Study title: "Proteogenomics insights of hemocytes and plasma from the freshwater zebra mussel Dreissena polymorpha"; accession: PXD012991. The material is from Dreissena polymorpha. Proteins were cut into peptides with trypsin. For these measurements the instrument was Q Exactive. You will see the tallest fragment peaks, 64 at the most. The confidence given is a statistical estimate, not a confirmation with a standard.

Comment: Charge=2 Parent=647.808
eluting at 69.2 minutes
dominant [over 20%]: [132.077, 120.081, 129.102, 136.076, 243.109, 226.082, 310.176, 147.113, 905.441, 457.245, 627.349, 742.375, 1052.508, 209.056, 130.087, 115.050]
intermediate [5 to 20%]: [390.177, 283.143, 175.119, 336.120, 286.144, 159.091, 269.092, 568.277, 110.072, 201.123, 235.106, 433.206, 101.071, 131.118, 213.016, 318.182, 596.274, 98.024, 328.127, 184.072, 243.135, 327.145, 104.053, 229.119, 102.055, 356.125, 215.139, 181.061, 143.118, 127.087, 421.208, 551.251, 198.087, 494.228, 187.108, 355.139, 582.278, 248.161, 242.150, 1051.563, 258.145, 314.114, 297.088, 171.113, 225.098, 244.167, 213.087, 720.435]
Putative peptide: NQFYDGLFYK
Posterior probability: 0.99
PTMs: none | Formula: C63H83N13O17 | Monoisotopic mass: 1293.6030 Da | Share of listed intensity explained: 56% | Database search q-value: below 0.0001 | Organism: Dreissena polymorpha | Measured neutral mass: 1293.601 Da | Residues whose order the peaks leave open: N1-Q2, G6-L7
Ions assigned:
147.113,y1 +K
310.176,y2 +Y
457.245,y3 +F
627.349,y5 +GL
742.375,y6 +D
905.441,y7 +Y
1052.508,y8 +F
243.109,b2 +NQ
390.177,b3 +F
129.102,y1-H2O
130.087,y1-NH3
582.278,y9-NH3²⁺
225.098,b2-H2O
226.082,b2-NH3
143.118,internal-GL-CO
171.113,internal-GL
318.182,internal-GLF
336.120,internal-YDG
433.206,internal-DGLF
101.071,immonium Q
120.081,immonium F
136.076,immonium Y